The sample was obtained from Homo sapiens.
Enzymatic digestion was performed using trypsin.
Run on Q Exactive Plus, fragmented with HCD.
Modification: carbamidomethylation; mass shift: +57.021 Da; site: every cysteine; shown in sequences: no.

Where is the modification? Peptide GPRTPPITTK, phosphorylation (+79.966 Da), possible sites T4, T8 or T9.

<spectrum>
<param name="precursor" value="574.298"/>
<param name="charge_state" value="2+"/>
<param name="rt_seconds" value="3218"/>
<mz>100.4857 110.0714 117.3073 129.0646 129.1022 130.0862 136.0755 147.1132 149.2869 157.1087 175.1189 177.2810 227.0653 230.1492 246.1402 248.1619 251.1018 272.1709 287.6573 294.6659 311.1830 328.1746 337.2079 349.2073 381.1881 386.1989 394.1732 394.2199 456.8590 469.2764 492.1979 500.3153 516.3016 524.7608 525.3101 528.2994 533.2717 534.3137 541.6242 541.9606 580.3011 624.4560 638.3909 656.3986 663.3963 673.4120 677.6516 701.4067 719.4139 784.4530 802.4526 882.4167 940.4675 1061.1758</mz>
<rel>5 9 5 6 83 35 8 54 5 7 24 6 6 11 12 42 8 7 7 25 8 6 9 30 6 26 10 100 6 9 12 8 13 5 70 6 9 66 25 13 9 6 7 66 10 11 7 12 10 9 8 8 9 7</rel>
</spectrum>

T4 bears the modification, and the peptide is GPRT(ph)PPITTK. Fits T4, not T8: y3 at 349.2073, b4 at 492.1979 and y6 at 656.3986. The ion evidence from y2 at 248.1619, y3 at 349.2073 and y6 at 656.3986 matches a modified T4 and not a modification on T9.

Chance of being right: 0.99
Peaks accounted for:
y1: 147.1132
y2: 248.1619
y3: 349.2073
y6: 656.3986
b3: 311.1830
b4: 492.1979
y1-18: 129.1022
y1-17: 130.0862
y2-18: 230.1492
y6-18: 638.3909
b4-98: 394.2199
b5-98^2: 246.1402
b6-98^2: 294.6659
b7-98: 701.4067
b8-98: 802.4526
b8-18: 882.4167
parent-98^2: 525.3101